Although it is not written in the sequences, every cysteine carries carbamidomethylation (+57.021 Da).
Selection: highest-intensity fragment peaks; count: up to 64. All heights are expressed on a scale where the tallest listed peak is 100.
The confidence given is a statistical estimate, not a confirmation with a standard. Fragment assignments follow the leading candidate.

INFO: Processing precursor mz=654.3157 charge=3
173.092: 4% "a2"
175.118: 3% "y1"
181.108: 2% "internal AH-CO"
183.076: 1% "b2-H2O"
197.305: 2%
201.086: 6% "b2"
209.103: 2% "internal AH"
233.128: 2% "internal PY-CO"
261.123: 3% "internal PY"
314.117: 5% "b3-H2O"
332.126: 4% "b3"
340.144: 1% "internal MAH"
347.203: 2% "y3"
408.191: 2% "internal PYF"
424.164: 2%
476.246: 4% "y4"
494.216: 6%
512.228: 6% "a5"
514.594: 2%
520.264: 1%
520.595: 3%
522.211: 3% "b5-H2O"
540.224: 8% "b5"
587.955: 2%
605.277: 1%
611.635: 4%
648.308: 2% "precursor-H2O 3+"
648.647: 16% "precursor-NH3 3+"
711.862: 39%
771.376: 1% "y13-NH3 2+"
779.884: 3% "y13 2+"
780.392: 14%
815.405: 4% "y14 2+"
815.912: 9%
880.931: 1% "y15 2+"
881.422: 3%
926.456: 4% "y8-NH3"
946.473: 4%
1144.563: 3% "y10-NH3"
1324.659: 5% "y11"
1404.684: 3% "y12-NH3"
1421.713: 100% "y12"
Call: EAMAHPYFAPVRDEATR
Confidence in the match: 0.99
Molecular formula: C86H129N25O26S
Intensity explained: 68%
Bond coverage: 8 of 16
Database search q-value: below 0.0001
Protein match: Casein kinase II subunit alpha (SMACR_02854, A0A8S8ZX55)
Protein positions: 310-326
Organism: Sordaria macrospora
Precursor neutral mass: 1959.925 Da

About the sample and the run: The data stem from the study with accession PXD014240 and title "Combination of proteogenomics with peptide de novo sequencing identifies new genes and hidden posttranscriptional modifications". The sample was taken from Sordaria macrospora. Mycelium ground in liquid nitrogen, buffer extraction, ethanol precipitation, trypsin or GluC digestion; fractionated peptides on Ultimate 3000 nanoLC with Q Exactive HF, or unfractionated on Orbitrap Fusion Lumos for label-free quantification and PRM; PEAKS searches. Recorded for this sample: strain: R19027 (wild type); genotype: wild type; genome: PRJNA391581; material: mycelium; time: 7 days; medium: BMM liquid medium; method: trypsin digestion, pH 8. Digestion: trypsin.